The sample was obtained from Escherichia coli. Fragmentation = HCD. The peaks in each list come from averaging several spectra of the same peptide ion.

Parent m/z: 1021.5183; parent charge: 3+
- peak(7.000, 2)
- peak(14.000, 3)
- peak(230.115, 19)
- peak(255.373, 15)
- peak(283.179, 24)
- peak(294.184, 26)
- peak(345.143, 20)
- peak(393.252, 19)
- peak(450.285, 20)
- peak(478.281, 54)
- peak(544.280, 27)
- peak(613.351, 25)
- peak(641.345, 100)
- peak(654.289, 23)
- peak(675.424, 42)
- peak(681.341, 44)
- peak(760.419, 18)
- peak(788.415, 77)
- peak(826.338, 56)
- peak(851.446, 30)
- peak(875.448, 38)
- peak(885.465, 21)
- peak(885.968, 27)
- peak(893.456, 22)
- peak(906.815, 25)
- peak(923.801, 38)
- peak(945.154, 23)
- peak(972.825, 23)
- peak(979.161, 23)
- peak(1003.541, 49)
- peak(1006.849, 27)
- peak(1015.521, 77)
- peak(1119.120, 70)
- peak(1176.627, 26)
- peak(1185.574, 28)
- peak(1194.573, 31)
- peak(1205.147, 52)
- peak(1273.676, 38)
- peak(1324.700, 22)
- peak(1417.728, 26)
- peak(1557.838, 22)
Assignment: TQDATHGN(+0.98)SLSHRVPGSIGQNQTPGKVFK
Estimated probability: 0.90
Lower-ranked matches: none close
Modifications: deamidation on N8 | Molecular formula: C130H208N42O44 | Matched intensity: 46% | Protein: Large ribosomal subunit protein uL3 (rplC, P60438) | Organism: Escherichia coli
Peak labels:
  230.115 b_2
  283.179 internal PGK
  294.184 y_2
  345.143 b_3
  393.252 y_3
  654.289 b_6
  675.424 y_6
  826.338 b_8
  906.815 y_26 3+
  945.154 y_27 3+
  1015.521 parent-H2O 3+
  1119.120 y_21 2+
  1176.627 y_22 2+
  1185.574 b_23-H2O 2+
  1194.573 b_23 2+
  1205.147 y_23 2+
  1273.676 y_24 2+
  1557.838 y_15